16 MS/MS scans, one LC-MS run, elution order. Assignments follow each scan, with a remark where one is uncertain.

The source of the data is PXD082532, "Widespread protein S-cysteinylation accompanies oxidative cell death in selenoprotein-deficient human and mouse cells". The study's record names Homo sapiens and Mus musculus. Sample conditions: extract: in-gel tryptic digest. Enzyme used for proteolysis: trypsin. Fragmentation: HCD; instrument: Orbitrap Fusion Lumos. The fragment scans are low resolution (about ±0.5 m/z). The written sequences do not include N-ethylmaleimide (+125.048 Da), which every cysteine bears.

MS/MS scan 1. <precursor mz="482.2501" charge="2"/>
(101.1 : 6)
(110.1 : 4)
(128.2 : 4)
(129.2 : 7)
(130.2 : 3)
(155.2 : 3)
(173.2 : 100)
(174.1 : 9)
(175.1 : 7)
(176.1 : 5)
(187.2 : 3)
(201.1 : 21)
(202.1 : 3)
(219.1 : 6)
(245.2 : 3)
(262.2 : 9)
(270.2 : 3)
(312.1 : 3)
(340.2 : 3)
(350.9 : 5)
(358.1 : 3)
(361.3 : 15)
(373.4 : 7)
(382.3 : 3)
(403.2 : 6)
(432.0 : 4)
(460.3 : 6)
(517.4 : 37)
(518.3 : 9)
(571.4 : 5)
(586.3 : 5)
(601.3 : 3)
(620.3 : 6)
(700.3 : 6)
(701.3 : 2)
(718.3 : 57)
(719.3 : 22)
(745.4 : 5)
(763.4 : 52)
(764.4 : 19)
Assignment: EAVM(ox)DRVK
Assignment confidence: 75%
Other contenders: none
Peak identities:
y4 517.4
y6 763.4
y6 2+ 382.3
b2 201.1
b6 718.3
y1-H2O 129.2
y6-H2O 745.4
b6-H2O 700.3
a2 173.2
y4 isotope 518.3
b6 isotope 719.3
y6 isotope 764.4

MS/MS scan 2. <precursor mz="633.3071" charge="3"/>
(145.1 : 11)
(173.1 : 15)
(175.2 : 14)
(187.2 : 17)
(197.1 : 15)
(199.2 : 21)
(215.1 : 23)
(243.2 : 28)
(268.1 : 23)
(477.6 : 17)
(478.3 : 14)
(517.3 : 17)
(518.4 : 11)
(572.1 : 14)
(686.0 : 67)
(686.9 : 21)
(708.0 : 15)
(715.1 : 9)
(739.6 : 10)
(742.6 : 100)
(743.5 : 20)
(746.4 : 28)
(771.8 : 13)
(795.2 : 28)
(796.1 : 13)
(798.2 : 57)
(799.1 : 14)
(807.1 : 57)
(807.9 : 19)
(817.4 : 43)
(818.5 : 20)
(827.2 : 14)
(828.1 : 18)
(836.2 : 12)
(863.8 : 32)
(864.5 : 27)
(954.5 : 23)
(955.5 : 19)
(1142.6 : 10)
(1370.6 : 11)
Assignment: ATIELCSTHANDASALR
Assignment confidence: 99%
Other contenders: none
Elemental formula: C78H128N24O29S
Peak identities:
y1 175.2
y5 517.3
y7 746.4
y8 817.4
y9 954.5
y9 2+ 477.6
y11 1142.6
y11 2+ 572.1
y12 1370.6
y12 2+ 686.0
y13 2+ 742.6
y14 2+ 807.1
y15 2+ 863.8
b2 173.1
b3-H2O 268.1
a2 145.1
y8 isotope 818.5

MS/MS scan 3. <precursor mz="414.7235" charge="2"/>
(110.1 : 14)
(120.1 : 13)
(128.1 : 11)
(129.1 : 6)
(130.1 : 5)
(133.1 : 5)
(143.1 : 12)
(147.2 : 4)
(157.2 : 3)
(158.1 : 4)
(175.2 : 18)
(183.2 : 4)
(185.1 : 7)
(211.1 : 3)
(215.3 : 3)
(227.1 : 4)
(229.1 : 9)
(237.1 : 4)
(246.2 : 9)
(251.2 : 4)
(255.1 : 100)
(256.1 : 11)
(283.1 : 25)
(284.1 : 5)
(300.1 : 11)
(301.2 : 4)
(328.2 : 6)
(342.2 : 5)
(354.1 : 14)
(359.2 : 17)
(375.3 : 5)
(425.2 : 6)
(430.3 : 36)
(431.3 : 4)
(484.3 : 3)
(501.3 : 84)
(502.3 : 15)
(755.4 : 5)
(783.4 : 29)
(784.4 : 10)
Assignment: CVAALAR
Assignment confidence: 99%
Other contenders: none
Elemental formula: C35H61N11O10S
Peak identities:
y1 175.2
y2 246.2
y3 359.2
y4 430.3
y5 501.3
y5 2+ 251.2
b2 328.2
y1-H2O 157.2
y1-NH3 158.1
y2-NH3 229.1
y3-NH3 342.2
y5-NH3 484.3
a2 300.1
y4 isotope 431.3
y5 isotope 502.3

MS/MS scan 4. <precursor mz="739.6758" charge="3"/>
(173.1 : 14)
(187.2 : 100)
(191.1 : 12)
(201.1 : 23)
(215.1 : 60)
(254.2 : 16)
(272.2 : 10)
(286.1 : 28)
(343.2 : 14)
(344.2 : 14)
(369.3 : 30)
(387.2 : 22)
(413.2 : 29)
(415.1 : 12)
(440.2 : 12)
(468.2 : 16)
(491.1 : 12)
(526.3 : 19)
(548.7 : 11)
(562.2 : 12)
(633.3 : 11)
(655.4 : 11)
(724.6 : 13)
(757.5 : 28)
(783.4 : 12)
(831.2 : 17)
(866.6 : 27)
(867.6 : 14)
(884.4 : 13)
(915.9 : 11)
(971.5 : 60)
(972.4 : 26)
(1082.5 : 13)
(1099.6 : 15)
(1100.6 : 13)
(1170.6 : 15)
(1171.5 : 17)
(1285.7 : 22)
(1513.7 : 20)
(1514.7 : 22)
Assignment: DVATVAFCDAQSTQEIHEK
Assignment confidence: 99%
Other contenders: none
Elemental formula: C94H145N25O35S
Peak identities:
y3 413.2
y4 526.3
y5 655.4
y6 783.4
y7 884.4
y8 971.5
y9 1099.6
y10 1170.6
y11 1285.7
y12 1513.7
y12 2+ 757.5
y13 2+ 831.2
y14 2+ 866.6
y15 2+ 915.9
b2 215.1
b3 286.1
b4 387.2
y9-NH3 1082.5
b5-H2O 468.2
a2 187.2
y8 isotope 972.4
y9 isotope 1100.6
y12 isotope 1514.7

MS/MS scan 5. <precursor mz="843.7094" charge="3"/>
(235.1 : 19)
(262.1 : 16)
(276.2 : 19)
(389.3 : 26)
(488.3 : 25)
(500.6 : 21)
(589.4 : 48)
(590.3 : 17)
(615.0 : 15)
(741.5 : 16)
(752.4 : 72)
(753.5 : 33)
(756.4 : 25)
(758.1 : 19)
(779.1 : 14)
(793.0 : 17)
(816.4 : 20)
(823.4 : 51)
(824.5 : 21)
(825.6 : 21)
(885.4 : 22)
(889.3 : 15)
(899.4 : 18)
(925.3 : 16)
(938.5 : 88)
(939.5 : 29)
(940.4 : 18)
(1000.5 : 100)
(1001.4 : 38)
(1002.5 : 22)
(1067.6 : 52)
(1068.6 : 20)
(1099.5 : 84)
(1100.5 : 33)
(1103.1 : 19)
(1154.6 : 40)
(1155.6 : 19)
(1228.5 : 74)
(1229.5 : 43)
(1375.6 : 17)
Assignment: IRCEEEDVEM(ox)SEDAYTVLTR
Assignment confidence: 99%
Other contenders: none
Elemental formula: C104H165N27O42S2
Peak identities:
y2 276.2
y3 389.3
y4 488.3
y5 589.4
y6 752.4
y7 823.4
y8 938.5
y9 1067.6
y10 1154.6
b5 756.4
b6 885.4
b7 1000.5
b7 2+ 500.6
b8 1099.5
b9 1228.5
b9 2+ 615.0
b10 1375.6
b14 2+ 889.3
y5 isotope 590.3
y6 isotope 753.5
y7 isotope 824.5
y8 isotope 939.5
b7 isotope 1001.4
y9 isotope 1068.6
b8 isotope 1100.5
y10 isotope 1155.6
b9 isotope 1229.5

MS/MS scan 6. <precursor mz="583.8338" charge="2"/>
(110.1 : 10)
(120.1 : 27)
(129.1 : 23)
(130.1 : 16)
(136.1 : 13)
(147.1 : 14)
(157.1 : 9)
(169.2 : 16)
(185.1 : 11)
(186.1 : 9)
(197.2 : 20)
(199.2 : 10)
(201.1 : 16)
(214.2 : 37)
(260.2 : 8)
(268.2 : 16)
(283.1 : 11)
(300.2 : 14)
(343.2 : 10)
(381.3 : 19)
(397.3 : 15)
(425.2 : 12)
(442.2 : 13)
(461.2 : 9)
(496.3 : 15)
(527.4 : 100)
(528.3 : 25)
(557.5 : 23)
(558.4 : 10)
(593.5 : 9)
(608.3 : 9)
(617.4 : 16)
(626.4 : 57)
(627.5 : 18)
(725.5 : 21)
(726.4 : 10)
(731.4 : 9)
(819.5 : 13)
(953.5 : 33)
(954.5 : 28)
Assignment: VNCVVPGIIK
Assignment confidence: 99%
Other contenders: none
Elemental formula: C53H91N13O14S
Species: Homo sapiens
Peak identities:
y1 147.1
y2 260.2
y5 527.4
y6 626.4
y7 725.5
y8 953.5
b2 214.2
b3 442.2
y1-H2O 129.1
b2-NH3 197.2
b3-NH3 425.2
y5 isotope 528.3
y6 isotope 627.5
y7 isotope 726.4

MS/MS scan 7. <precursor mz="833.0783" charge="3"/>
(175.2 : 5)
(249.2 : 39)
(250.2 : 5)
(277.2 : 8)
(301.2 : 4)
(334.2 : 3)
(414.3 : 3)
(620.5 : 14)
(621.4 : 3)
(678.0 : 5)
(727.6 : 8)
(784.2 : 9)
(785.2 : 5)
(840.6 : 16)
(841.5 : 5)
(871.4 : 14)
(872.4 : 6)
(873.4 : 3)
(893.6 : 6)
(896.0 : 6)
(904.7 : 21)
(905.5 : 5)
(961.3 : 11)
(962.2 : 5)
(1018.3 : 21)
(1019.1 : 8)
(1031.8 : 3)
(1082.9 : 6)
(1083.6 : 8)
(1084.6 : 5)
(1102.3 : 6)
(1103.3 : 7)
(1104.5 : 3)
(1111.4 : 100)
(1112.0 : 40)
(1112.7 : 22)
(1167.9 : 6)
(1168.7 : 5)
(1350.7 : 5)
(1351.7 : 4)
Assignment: YIGENLQLLVDRPDGTYCFR
Assignment confidence: 99%
Other contenders: none
Elemental formula: C112H169N29O34S
Peak identities:
y1 175.2
y6 871.4
y8 1083.6
y9 2+ 620.5
y10 2+ 678.0
y11 2+ 727.6
y12 2+ 784.2
y13 2+ 840.6
y14 2+ 904.7
y15 2+ 961.3
y16 2+ 1018.3
y17 2+ 1082.9
y18 2+ 1111.4
y19 2+ 1167.9
b2 277.2
b3 334.2
y18-H2O 2+ 1102.3
a2 249.2
y6 isotope 872.4
y8 isotope 1084.6

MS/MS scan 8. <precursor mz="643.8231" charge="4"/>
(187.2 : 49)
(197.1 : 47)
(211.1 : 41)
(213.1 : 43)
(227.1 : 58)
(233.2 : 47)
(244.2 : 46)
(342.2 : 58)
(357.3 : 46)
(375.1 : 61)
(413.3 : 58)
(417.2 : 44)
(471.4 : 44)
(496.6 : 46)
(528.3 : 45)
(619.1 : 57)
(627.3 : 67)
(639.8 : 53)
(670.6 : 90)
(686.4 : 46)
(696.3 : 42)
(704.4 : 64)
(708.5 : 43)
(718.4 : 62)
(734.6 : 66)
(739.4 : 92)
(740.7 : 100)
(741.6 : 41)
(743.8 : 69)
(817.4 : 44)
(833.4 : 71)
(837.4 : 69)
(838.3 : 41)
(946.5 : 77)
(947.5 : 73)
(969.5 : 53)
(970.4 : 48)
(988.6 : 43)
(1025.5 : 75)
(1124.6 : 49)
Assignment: KVNAEGSVDSVFSQVCTHLDALK
Assignment confidence: 90%
Other contenders: none
Elemental formula: C111H178N30O38S
Species: Homo sapiens
Peak identities:
y6 696.3
y8 1025.5
y9 1124.6
y11 2+ 670.6
y12 2+ 743.8
y12 3+ 496.6
y14 2+ 837.4
b3 342.2
b4 413.3
b7 686.4

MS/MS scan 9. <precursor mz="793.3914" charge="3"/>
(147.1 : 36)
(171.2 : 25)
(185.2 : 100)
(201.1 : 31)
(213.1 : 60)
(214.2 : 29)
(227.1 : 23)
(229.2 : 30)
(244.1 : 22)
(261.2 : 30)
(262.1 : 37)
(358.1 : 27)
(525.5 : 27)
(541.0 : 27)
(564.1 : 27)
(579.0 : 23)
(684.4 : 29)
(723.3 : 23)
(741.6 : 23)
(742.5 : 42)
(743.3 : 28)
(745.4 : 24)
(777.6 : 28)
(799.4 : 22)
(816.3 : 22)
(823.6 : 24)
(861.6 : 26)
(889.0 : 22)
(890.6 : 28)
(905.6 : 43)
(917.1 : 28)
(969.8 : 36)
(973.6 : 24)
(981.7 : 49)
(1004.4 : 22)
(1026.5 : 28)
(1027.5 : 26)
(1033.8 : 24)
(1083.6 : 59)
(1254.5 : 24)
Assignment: LVVEEYYEVLDHCSSILNK
Assignment confidence: 99%
Other contenders: none
Elemental formula: C107H164N24O35S
Species: Homo sapiens
Peak identities:
y1 147.1
y2 261.2
y8 1026.5
y10 1254.5
y13 2+ 823.6
y15 2+ 969.8
y16 2+ 1033.8
y17 2+ 1083.6
b2 213.1
b12 2+ 745.4
a2 185.2
y2-NH3 or y4 2+ 244.1

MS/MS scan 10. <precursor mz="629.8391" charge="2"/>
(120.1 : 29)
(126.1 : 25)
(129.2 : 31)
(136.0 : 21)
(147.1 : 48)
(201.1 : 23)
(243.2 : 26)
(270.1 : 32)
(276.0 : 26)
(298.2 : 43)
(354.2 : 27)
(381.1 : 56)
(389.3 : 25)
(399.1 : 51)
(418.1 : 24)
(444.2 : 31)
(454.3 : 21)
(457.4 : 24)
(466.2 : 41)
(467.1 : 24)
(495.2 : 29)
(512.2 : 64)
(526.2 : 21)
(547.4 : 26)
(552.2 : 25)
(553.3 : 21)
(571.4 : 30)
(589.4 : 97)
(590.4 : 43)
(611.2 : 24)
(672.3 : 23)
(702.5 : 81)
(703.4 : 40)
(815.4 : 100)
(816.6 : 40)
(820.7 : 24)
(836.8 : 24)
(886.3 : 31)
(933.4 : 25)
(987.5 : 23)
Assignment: CNTLISLIEK
Assignment confidence: 99%
Other contenders: none
Elemental formula: C55H95N13O18S
Peak identities:
y1 147.1
y2 276.0
y3 389.3
y5 589.4
y6 702.5
y7 815.4
b3 444.2
y1-H2O 129.2
y5-H2O 571.4
a1 201.1
y5 isotope 590.4
y6 isotope 703.4
y7 isotope 816.6

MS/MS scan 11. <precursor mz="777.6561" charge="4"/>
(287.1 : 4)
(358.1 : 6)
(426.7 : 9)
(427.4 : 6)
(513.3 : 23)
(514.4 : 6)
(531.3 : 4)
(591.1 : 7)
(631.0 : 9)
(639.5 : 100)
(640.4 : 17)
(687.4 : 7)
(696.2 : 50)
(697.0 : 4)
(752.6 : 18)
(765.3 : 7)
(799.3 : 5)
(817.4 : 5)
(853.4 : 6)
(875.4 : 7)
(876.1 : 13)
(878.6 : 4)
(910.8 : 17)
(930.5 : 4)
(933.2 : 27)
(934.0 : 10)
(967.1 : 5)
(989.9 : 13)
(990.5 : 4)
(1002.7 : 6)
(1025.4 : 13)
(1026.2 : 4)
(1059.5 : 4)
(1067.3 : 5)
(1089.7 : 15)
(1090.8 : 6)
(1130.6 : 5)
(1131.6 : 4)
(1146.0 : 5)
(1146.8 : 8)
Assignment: LQALQSQVEFLEQSM(ox)VDKSLVSRQEAK
Assignment confidence: 60%
Other contenders: none
Peak identities:
y7 817.4
y8 930.5
y11 2+ 631.0
b19 2+ 1089.7

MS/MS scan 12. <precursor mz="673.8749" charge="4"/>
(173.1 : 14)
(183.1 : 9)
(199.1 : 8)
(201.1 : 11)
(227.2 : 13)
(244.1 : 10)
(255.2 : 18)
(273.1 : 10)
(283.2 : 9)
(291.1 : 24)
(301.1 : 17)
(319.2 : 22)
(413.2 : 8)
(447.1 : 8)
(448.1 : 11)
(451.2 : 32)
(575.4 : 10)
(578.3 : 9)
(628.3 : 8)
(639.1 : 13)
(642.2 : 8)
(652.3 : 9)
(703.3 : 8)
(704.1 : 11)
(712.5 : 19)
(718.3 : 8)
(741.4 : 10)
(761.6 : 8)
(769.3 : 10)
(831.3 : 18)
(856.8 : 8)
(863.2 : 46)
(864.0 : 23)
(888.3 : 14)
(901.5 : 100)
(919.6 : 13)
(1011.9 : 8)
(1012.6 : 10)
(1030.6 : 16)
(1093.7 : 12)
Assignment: ISEPEADVESVLGVSNLLQVLQKPK
Assignment confidence: 60%
Other contenders: none
Peak identities:
y2 244.1
y14 2+ 769.3
y16 3+ 575.4
b2 201.1
y2-NH3 227.2
b2-H2O 183.1
a2 173.1
y6 or y13 2+ 712.5

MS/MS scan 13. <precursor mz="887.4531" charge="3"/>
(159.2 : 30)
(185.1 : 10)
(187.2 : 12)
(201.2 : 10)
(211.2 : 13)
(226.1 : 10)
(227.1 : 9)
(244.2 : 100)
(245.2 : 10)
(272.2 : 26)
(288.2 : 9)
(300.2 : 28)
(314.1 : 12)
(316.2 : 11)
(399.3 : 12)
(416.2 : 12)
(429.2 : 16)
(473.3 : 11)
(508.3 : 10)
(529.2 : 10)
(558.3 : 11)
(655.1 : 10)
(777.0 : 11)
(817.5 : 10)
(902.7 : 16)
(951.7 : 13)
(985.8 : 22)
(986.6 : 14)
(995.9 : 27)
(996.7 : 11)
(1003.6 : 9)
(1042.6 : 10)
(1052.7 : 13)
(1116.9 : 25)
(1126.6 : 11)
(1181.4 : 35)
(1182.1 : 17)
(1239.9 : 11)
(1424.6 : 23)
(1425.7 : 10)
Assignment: IWEELSVLEVFEGREDSILGDPK
Assignment confidence: 90%
Other contenders: none
Elemental formula: C120H186N28O40
Species: Homo sapiens
Peak identities:
y2 244.2
y4 416.2
y5 529.2
y16 2+ 902.7
y18 2+ 995.9
y20 2+ 1116.9
y21 2+ 1181.4
b2 300.2
b3 429.2
b4 558.3
y2-H2O 226.1
a2 272.2
W immonium 159.2

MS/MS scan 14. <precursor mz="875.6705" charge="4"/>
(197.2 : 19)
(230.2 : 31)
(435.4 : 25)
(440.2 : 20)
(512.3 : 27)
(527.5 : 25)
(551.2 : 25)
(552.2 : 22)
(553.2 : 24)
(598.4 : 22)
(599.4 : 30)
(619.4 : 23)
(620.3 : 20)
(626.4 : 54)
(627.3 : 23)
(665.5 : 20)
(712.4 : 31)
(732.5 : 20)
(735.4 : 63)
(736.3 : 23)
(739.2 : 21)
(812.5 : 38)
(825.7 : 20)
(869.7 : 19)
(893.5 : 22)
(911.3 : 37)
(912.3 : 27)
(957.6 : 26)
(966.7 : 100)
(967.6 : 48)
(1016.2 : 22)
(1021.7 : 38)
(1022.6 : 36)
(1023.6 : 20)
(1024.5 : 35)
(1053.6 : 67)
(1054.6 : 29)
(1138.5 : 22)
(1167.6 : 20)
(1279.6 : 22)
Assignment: TQNYM(ox)QELMENAVFTFEQLLSPHLQGEASK
Assignment confidence: 85%
Other contenders: none
Elemental formula: C153H235N39O51S2
Species: Homo sapiens
Peak identities:
y6 619.4
y7 732.5
y8 869.7
y8 2+ 435.4
y10 1053.6
y10 2+ 527.5
y12 1279.6
y18 2+ 1016.2
b2 230.2
b7 911.3
b8 1024.5
b12 2+ 735.4
b19 2+ 1167.6
y17-H2O 2+ 957.6
b9-NH3 1138.5
y17 2+ or y9 966.7
b7 isotope 912.3
y10 isotope 1054.6

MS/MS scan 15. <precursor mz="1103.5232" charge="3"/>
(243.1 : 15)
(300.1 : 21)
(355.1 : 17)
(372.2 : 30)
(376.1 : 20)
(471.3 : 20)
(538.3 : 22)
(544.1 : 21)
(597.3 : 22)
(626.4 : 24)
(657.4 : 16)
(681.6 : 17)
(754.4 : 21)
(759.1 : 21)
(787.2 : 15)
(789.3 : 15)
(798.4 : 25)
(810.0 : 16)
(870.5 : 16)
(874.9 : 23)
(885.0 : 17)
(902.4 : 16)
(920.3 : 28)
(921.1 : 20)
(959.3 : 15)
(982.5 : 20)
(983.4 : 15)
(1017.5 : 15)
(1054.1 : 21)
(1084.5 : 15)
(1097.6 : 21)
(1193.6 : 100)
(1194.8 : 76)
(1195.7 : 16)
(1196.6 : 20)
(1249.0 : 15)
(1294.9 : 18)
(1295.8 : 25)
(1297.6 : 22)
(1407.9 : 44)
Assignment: GECM(ox)EDNPDSLVNQEVLTPGQLFLMFLK
Assignment confidence: 90%
Other contenders: none
Elemental formula: C145H226N34O48S3
Species: Homo sapiens
Peak identities:
y4 538.3
y6 798.4
y10 1193.6
y10 2+ 597.3
y11 1294.9
y12 1407.9
b7 920.3
b8 1017.5
b4-H2O 544.1
precursor-H2O 3+ 1097.6
y10 isotope 1194.8

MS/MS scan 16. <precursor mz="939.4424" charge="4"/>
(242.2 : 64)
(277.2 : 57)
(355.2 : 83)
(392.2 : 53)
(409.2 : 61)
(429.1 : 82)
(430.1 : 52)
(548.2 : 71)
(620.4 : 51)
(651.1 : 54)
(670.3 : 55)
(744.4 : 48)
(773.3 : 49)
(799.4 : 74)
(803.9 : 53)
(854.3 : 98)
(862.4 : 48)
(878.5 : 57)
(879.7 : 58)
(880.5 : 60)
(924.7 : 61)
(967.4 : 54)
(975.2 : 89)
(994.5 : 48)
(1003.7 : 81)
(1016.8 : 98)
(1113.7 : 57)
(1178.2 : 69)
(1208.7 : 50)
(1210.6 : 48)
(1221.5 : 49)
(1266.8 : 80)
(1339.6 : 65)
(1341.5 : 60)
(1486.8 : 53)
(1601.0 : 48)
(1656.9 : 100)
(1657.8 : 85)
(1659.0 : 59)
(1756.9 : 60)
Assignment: FQSSAVM(ox)ALQEACESYLVGLFEDTNLCAIHAK
Assignment confidence: 90%
Other contenders: none
Elemental formula: C165H252N40O54S3
Species: Mus musculus
Peak identities:
y3 355.2
y7 880.5
y8 994.5
y10 1210.6
y11 1339.6
y11 2+ 670.3
y12 1486.8
y14 1656.9
y15 2+ 878.5
y17 2+ 1016.8
b6 620.4
y7-H2O or b15 2+ 862.4
b21 2+ or b11 1208.7
y14 isotope 1657.8